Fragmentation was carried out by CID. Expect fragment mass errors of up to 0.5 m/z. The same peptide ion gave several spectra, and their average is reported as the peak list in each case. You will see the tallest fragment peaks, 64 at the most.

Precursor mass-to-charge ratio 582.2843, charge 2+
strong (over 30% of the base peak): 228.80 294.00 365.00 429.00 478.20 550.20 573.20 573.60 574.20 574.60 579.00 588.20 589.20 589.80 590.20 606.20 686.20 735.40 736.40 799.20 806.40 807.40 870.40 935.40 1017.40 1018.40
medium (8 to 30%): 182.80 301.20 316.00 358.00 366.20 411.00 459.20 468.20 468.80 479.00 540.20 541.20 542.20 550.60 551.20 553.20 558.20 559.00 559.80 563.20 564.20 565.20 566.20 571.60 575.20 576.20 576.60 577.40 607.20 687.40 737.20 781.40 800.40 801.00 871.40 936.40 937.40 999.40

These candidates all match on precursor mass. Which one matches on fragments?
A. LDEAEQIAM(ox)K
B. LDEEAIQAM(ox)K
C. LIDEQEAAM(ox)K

The peptide is LDEAEQIAM(ox)K (A). For the b and y ions, the match counts are 16 for A, 12 for B and 8 for C.

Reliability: 0.99
Annotated peaks:
y2+: 294.00
y3+: 365.00
y4+: 478.20
y5+: 606.20
y6+: 735.40
y7+: 806.40
y8+: 935.40
y8++: 468.20
b2+: 228.80
b3+: 358.00
b4+: 429.00
b5+: 558.20
b6+: 686.20
b7+: 799.20
b8+: 870.40
b9+: 1017.40
b4-H2O+: 411.00
b5-H2O+: 540.20
b7-H2O+: 781.40
b9-H2O+: 999.40
precursor-H2O++: 573.20
y5+ isotope: 607.20
y6+ isotope: 736.40
y7+ isotope: 807.40
b8+ isotope: 871.40
y8+ isotope: 936.40
b9+ isotope: 1018.40